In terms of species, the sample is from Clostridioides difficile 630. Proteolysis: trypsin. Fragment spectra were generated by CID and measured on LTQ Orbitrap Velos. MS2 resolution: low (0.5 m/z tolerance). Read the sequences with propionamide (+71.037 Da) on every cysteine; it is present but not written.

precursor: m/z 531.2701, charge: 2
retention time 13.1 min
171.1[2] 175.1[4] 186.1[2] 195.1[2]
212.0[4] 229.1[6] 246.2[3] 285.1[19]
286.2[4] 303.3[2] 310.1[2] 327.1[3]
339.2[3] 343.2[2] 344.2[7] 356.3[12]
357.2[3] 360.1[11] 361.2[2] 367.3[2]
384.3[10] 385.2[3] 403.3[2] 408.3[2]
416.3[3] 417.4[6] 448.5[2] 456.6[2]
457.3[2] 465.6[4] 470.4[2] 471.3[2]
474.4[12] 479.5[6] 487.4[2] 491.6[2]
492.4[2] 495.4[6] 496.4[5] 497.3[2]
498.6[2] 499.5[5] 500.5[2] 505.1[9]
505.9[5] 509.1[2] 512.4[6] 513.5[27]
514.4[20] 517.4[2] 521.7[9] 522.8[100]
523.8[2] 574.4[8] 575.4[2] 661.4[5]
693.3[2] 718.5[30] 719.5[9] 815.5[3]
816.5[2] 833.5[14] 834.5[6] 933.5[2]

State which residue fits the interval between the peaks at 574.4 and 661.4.
Here the gap is 87.0, a match for serine (S) with its residue mass of 87.0.

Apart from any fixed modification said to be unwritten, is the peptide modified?
The answer is no.

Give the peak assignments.
y1 175.1, y2 303.3, y3 416.3, y5 574.4, y6 661.4, y7 718.5, y7^2 360.1, y8 833.5, y8^2 417.4, y9^2 474.4, b2 229.1, b3 344.2, y8-H2O 815.5, b2-NH3 212.0, b3-NH3 327.1, b4-NH3 384.3, b4-NH3 iso1 385.2, y5 iso1 575.4, y7 iso1 719.5, y8 iso1 834.5

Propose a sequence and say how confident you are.
NNDGSGTLKR, confident

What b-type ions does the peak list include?
b2 and b3.

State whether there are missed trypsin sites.
n = 1; after K9.